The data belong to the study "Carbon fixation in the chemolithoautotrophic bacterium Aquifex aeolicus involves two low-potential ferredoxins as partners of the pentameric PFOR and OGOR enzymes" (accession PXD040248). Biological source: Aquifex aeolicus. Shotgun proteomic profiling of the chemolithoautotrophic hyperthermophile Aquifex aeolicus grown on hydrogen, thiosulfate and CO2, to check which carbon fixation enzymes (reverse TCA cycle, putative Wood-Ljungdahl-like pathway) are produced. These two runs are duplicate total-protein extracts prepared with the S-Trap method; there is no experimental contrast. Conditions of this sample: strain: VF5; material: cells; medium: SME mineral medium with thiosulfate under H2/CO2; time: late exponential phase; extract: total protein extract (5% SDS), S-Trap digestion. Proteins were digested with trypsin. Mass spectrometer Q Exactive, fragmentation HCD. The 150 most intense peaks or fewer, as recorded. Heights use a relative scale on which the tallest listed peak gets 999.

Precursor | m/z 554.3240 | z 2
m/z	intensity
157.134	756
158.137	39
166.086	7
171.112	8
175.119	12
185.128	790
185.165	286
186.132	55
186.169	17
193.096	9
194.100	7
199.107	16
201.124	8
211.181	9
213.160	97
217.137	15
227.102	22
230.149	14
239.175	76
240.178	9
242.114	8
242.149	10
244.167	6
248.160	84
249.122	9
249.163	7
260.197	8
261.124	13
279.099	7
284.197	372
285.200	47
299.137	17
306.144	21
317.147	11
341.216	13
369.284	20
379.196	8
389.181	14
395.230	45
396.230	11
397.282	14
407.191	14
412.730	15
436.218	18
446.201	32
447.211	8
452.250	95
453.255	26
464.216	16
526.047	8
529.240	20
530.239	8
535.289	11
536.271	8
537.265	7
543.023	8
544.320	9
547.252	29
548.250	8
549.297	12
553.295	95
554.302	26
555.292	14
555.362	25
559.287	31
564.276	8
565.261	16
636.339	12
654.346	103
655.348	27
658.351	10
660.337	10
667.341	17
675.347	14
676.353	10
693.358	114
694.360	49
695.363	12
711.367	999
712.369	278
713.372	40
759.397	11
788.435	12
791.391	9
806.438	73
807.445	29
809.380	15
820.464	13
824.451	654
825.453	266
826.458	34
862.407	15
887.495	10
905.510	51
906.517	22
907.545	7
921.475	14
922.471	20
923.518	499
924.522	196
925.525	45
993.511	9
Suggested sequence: AIVIGTTGFTK (confidence 0.99)
Modified residues: none
Formula: C51H86N12O15
Precursor error: -0.1 ppm
Backbone bonds with an ion: 7 of 10
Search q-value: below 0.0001
Protein: 4-hydroxy-tetrahydrodipicolinate reductase (dapB, O67061)
Taxon: Aquifex aeolicus
Order not shown by the fragments: A1-I2, T10-K11
Annotated peaks: [(248.160, "y2"), (395.230, "y3"), (452.250, "y4"), (654.346, "y6"), (711.367, "y7"), (824.451, "y8"), (412.730, "y8++"), (923.518, "y9"), (185.128, "b2"), (284.197, "b3"), (397.282, "b4"), (230.149, "y2-H2O"), (535.289, "y5-H2O"), (536.271, "y5-NH3"), (636.339, "y6-H2O"), (693.358, "y7-H2O"), (806.438, "y8-H2O"), (905.510, "y9-H2O"), (157.134, "a2"), (369.284, "a4"), (171.112, "internal IG"), (185.165, "internal IV-CO"), (213.160, "internal IV"), (249.122, "internal FT"), (306.144, "internal TGF"), (317.147, "internal GTTG"), (407.191, "internal TTGF"), (158.137, "a2 isotope"), (186.132, "b2 isotope"), (186.169, "internal IV-CO isotope"), (249.163, "y2 isotope"), (285.200, "b3 isotope"), (396.230, "y3 isotope"), (453.255, "y4 isotope"), (655.348, "y6 isotope"), (694.360, "y7-H2O isotope"), (695.363, "y7-H2O 2nd isotope"), (712.369, "y7 isotope"), (713.372, "y7 2nd isotope"), (807.445, "y8-H2O isotope"), (825.453, "y8 isotope"), (826.458, "y8 2nd isotope"), (906.517, "y9-H2O isotope"), (924.522, "y9 isotope"), (925.525, "y9 2nd isotope")]